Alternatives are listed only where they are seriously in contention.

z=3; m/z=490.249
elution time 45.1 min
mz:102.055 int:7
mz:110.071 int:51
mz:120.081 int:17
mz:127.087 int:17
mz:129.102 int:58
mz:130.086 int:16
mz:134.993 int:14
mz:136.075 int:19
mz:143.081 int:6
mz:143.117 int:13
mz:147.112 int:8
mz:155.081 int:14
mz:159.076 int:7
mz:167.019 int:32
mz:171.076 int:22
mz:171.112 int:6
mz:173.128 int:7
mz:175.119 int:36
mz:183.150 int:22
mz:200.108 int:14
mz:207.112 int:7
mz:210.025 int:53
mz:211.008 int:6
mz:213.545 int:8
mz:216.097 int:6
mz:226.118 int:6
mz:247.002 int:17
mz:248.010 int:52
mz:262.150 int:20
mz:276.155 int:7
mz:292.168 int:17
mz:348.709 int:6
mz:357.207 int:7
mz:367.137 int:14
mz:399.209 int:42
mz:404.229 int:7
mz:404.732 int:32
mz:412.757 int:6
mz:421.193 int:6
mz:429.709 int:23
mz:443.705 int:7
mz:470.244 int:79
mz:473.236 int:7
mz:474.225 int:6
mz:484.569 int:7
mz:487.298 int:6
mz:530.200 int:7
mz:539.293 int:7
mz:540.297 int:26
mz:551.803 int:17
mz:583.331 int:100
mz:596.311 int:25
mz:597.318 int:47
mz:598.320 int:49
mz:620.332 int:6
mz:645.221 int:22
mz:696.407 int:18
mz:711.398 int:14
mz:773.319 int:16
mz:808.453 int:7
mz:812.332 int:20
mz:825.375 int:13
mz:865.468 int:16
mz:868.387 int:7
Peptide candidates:
#1 N(deam)NHYDKILAHSR (likely)
#2 NN(deam)HYDKILAHSR (unlikely)
Protein: Periostin (POSTN, Q15063)
Residues: 22-33
Annotated peaks under the best match: y(5) 583.33 | y(4) 470.24 | immonium H 110.07 | y(3) 399.21 | y(1) 175.12 | b(5) 645.22 | y(2) 262.15 | immonium Y 136.08 | y(6) 696.41 | y(5) 2+ 292.17 | y(9) 2+ 551.80 | b(6) 773.32 | y(3) 2+ 200.11 | b(3) 367.14 | b(4) 530.20 | b(7)-H2O 868.39 | b(7) 2+ 443.71 | parent-NH3 3+ 484.57 | y(6) 2+ 348.71 | y(10) 2+ 620.33 | y(7) 2+ 412.76

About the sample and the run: Sample: Homo sapiens. The sample: material: lung tissue; clinical group: adjacent non-malignant lung tissue; method: nanoLC-MS/MS, Q Exactive Plus, data-dependent, label-free. Fragmentation technique: HCD.